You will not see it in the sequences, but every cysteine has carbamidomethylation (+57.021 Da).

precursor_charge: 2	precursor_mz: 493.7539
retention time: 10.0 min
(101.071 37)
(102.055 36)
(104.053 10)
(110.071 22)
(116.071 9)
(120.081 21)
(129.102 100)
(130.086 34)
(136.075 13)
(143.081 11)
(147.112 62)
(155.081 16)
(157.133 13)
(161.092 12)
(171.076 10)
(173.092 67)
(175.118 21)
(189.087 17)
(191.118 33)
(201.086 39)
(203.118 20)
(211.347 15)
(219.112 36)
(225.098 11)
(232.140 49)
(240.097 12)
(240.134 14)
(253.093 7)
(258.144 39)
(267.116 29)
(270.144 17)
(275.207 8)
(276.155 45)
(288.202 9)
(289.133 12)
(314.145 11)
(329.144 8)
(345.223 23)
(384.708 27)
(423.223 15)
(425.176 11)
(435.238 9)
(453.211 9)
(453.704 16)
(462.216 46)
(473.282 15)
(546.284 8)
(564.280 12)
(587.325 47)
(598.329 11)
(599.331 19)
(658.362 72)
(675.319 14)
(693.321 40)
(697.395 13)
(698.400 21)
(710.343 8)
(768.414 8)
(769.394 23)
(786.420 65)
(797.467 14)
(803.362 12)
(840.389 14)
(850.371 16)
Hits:
- AEQANQIGR (99%)
Modifications: none
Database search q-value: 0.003
Observed mass: 985.493 Da
Termini: one end was not made by the enzyme
Order not fixed by the main ion series: A1-E2
Interpreted peaks: 101.071 is immonium Q, 102.055 is immonium E, 173.092 is a2, 175.118 is y1, 201.086 is b2, 232.140 is y2, 314.145 is internal QAN, 329.144 is b3, 345.223 is y3, 473.282 is y4, 587.325 is y5, 658.362 is y6, 769.394 is y7-NH3, 786.420 is y7

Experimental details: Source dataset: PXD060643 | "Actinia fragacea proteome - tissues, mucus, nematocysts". Derived from Actinia fragacea. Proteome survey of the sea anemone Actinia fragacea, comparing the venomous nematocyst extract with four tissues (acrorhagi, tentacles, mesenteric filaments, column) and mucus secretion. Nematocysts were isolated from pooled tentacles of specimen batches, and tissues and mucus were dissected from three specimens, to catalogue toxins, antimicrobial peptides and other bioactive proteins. Recorded for this sample: material: nematocysts; extract: SDT buffer protein extract, trypsin digest. Peptides were generated by digestion with trypsin. The peptides were measured on Q Exactive HF.